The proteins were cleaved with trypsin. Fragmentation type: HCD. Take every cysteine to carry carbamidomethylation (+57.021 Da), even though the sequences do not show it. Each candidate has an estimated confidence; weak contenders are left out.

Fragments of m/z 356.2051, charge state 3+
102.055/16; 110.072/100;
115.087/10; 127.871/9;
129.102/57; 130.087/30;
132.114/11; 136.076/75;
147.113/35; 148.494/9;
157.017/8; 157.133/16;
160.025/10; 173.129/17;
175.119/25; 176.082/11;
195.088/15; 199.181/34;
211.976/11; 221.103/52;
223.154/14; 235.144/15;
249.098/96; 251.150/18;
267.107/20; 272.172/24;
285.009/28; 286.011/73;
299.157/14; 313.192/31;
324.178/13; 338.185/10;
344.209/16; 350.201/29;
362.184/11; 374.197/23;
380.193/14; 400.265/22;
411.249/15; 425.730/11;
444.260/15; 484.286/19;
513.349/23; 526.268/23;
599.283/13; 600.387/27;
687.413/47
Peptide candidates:
  EHISSLRPK: 0.99
PTMs: none
Elemental formula: C46H79N15O14
Mass error: +0.4 ppm
Matched intensity: 47%
Bond coverage: 7 of 8
Observed mass: 1065.593 Da
Specificity: one end was not made by the enzyme
Peaks accounted for: a1 102.055 | imm H 110.072 | y1-H2O 129.102 | y1-NH3 130.087 | y1 147.113 | b2-H2O 249.098 | b2 267.107 | y8+++ 313.192 | y6++ 344.209 | parent-H2O+++ 350.201 | b3-H2O 362.184 | b3 380.193 | y3 400.265 | y4 513.349 | y5 600.387 | y6 687.413